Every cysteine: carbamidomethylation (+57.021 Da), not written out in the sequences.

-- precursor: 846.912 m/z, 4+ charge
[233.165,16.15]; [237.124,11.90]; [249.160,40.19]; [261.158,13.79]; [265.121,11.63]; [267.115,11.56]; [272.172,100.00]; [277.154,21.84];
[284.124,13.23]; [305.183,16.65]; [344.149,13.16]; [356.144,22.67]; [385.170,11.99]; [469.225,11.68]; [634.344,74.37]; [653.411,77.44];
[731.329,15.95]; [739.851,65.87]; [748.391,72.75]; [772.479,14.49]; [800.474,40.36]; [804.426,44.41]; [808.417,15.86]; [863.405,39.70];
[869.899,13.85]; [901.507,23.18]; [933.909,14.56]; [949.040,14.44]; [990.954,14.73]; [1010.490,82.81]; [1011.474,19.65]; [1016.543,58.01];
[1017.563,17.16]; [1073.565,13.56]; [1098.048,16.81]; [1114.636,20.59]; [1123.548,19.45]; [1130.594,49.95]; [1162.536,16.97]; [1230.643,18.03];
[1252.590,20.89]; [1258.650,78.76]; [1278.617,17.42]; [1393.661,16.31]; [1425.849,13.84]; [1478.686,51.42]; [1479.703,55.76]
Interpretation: VANRVIFTDGGQFLEDGSPEEIFDNPQHPR
How sure: 99%
PTMs: none
Elemental formula: C149H222N42O49
Theoretical neutral mass: 3383.6171 Da
Backbone bonds with an ion: 16 of 29
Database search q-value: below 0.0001
Measured neutral mass: 3383.619 Da
Fragment assignments: 233.165 [int(IF-CO)], 261.158 [int(IF)], 272.172 [y2], 356.144 [int(PEE)], 469.225 [int(PEEI)], 634.344 [y5], 653.411 [b6], 731.329 [y12-NH3^2], 739.851 [y12^2], 748.391 [y6], 772.479 [a7], 800.474 [b7], 863.405 [y7], 901.507 [b8], 933.909 [y16^2], 1010.490 [y8], 1016.543 [b9], 1073.565 [b10], 1123.548 [y9], 1130.594 [b11], 1252.590 [y10], 1258.650 [b12], 1478.686 [y12], 1479.703 [b27-H2O^2]

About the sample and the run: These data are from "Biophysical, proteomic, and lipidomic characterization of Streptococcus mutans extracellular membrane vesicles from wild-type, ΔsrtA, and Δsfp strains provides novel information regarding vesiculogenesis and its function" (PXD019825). Species sampled: Streptococcus mutans serotype C. Sample details: material: cytoplasmic membrane; medium: Terleckyj defined medium; genotype: sfp deletion. The peptides come from proteins digested with trypsin. Acquired on Q Exactive HF.